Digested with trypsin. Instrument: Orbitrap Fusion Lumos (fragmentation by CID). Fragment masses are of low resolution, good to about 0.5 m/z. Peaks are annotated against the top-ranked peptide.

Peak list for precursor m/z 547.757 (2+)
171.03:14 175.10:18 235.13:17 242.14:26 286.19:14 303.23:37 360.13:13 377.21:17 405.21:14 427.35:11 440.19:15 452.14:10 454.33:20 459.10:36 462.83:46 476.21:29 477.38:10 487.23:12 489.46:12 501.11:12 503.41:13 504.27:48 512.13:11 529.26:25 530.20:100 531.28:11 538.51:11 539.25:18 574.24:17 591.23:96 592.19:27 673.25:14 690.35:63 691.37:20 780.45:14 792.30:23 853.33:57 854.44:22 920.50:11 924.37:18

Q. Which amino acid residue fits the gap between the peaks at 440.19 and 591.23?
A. The separation is 151.04, consistent with cysteine (C) with trioxidation at residue mass 150.99.

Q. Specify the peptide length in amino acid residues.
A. Number of residues: 9.

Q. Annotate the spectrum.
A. 175.10 -> y1; 303.23 -> y2; 440.19 -> y3; 591.23 -> y4; 690.35 -> y5; 853.33 -> y6; 427.35 -> y6^2; 924.37 -> y7; 462.83 -> y7^2; 171.03 -> b2; 242.14 -> b3; 405.21 -> b4; 504.27 -> b5; 792.30 -> b7; 920.50 -> b8; 286.19 -> y2-17; 574.24 -> y4-17; 673.25 -> y5-17; 377.21 -> a4; 592.19 -> y4 M+1; 691.37 -> y5 M+1; 854.44 -> y6 M+1

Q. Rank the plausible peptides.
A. GLAYVC(triox)HQR (good)

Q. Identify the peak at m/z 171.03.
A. m/z 171.03: b2, the first 2 residues (GL), charge 1+.

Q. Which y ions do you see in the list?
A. y1, y2, y3, y4, y5, y6 and y7.